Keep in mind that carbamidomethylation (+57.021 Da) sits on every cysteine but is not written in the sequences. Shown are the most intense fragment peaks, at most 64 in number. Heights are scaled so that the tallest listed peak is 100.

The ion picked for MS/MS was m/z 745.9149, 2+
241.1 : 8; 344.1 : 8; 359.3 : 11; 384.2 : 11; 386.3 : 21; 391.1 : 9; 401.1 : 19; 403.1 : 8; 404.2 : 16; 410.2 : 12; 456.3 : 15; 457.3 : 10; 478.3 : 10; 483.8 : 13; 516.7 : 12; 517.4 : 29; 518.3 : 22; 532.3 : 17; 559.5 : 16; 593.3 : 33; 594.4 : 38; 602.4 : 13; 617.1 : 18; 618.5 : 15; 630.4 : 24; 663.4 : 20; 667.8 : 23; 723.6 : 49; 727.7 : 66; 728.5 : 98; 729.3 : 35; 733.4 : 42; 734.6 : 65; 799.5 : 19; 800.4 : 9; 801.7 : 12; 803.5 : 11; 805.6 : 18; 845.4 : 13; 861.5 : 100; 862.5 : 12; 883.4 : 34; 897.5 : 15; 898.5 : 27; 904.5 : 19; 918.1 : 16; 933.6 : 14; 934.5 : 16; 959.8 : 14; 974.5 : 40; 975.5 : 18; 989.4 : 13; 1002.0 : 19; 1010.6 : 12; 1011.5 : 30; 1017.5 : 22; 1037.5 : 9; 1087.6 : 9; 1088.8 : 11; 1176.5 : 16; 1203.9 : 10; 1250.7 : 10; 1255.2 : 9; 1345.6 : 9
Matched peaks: 532.3 is y6 | 733.4 is y8 | 861.5 is y9 | 974.5 is y10 | 1087.6 is y11 | 1250.7 is y12 | 241.1 is b2 | 404.2 is b3 | 517.4 is b4 | 630.4 is b5 | 344.1 is y4-H2O | 386.3 is b3-H2O | 602.4 is a5 or y7-NH3 | 862.5 is y9 M+1 | 975.5 is y10 M+1
Suggested sequence: (+26.02)-LTYLLQNSLGGSAK (low, 40%)
Observed mass: 1489.815 Da

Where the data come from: Source organism: Homo sapiens. The sample: strain: MCF-7; material: cells; extract: immunoprecipitate, in-gel trypsin digest. Proteins were cut into peptides with trypsin. The fragment scans are low resolution (about ±0.5 m/z).